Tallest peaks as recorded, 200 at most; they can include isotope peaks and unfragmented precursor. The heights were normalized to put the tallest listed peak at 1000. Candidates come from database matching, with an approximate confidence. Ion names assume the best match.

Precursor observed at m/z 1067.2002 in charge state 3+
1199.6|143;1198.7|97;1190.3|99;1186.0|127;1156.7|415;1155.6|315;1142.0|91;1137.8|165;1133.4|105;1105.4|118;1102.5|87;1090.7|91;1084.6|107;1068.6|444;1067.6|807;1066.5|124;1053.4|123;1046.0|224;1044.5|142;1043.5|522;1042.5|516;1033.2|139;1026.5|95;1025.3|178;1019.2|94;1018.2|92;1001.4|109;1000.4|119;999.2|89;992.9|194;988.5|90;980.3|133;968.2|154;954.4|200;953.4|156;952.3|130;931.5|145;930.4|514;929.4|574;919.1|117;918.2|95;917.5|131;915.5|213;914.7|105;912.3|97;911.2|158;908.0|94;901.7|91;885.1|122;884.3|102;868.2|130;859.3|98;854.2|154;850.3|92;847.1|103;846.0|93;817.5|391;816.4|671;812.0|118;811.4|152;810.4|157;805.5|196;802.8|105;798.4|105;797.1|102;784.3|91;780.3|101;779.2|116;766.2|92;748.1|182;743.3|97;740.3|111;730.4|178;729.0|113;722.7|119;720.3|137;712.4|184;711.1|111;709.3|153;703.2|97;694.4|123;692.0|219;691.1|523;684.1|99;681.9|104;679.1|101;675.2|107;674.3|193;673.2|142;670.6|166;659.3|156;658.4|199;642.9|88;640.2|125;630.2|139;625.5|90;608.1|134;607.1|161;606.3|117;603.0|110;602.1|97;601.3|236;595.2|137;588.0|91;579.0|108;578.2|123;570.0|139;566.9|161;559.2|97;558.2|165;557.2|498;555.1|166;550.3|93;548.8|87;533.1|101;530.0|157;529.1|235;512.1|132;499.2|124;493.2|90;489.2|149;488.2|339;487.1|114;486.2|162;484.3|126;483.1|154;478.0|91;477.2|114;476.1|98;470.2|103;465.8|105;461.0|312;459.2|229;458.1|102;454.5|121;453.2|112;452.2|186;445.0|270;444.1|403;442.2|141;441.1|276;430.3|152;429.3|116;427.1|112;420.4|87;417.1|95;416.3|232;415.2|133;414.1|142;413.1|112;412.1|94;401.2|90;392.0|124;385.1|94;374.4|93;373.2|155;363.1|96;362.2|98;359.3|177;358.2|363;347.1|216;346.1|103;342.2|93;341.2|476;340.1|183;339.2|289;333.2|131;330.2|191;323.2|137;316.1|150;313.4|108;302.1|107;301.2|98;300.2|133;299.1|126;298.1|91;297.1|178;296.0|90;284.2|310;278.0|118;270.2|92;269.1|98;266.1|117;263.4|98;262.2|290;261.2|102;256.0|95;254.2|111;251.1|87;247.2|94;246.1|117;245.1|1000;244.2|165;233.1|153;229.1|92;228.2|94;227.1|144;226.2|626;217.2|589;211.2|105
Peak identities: 284.2 is y2 +HK, 341.2 is y3 +G, 488.2 is y4 +F, 601.3 is y5 +L, 816.4 is y7 +SQ, 929.4 is y8 +L, 1042.5 is y9 +L, 1155.6 is y10 +L, 691.1 is y12++ +PQ, 1043.5 is y27+++, 297.1 is b4, 444.1 is b5 +F, 557.2 is b6 +I, 489.2 is y4 13C, 558.2 is b6 13C, 602.1 is y5 13C, 817.5 is y7 13C
Matches:
  AGAPFITFNC(cam)ADYYNNPQLLLSQLFGHK 0.99
Chemical formula: C148H215N37O41S; Theoretical neutral mass: 3198.5597 Da; Intensity explained: 19%; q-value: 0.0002; Protein: Transcriptional regulatory protein LevR (levR, P23914); Position in protein: 170-197; Observed mass: 3198.579 Da; Order taken from the database: G2-P4, T7-N16, P17-Q18, S22-Q23, H27-K28

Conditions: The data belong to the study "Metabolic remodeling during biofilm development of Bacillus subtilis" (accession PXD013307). Species of origin: Bacillus subtilis subsp. subtilis NCIB 3610 = ATCC 6051 = DSM 10. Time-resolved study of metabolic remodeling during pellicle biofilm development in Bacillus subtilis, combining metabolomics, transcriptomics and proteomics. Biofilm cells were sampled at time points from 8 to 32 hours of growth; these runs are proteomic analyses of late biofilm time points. Sample conditions: strain: NCIB 3610; material: pellicle biofilm cells; time: 28 h. Protein digestion was performed with trypsin. For these spectra the fragmentation method was HCD. Fragment m/z values are accurate only to about 0.5.